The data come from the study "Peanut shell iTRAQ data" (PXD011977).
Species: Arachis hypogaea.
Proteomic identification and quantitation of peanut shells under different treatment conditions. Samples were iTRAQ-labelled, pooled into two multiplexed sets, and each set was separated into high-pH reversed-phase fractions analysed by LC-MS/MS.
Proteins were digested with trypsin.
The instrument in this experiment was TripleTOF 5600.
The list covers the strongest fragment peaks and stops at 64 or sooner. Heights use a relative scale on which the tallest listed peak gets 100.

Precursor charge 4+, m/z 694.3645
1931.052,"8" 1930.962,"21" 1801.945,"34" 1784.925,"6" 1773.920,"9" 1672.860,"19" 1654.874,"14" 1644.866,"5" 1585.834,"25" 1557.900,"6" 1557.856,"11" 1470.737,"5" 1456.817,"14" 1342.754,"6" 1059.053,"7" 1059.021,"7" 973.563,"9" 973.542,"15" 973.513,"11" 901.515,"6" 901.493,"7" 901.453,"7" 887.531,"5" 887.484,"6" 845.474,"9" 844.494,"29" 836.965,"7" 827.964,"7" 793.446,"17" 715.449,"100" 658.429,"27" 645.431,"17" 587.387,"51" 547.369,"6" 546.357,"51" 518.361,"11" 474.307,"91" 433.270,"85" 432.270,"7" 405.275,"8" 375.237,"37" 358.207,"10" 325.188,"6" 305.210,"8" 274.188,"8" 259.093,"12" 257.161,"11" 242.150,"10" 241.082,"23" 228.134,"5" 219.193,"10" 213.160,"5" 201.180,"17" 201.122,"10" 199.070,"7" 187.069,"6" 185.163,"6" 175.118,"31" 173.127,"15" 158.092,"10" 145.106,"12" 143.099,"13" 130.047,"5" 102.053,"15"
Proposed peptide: (itraq8)-QIVQNLRGENESEEEGAIVTVR, almost certain, 99%
Precursor neutral mass: 2773.429 Da
Order not shown by the fragments: Q4-N5, L6-E9
Labelled peaks: 158.092: y_1-NH3; 175.118: y_1; 213.160: internal IV; 228.134: internal VQ; 241.082: internal EE-H2O; 242.150: internal GAI; 257.161: y_2-NH3; 259.093: internal EE; 274.188: y_2; 358.207: y_3-NH3; 375.237: y_3; 405.275: a_1; 433.270: b_1; 474.307: y_4; 518.361: a_2; 546.357: b_2; 587.387: y_5; 645.431: b_3; 658.429: y_6; 715.449: y_7; 793.446: b_11^2; 836.965: b_12^2; 844.494: y_8; 887.531: b_5; 901.453: b_13^2; 973.542: y_9; 1059.021: b_16^2; 1342.754: b_9; 1456.817: b_10; 1585.834: b_11; 1654.874: b_12-H2O; 1672.860: b_12; 1784.925: b_13-NH3; 1801.945: b_13; 1930.962: b_14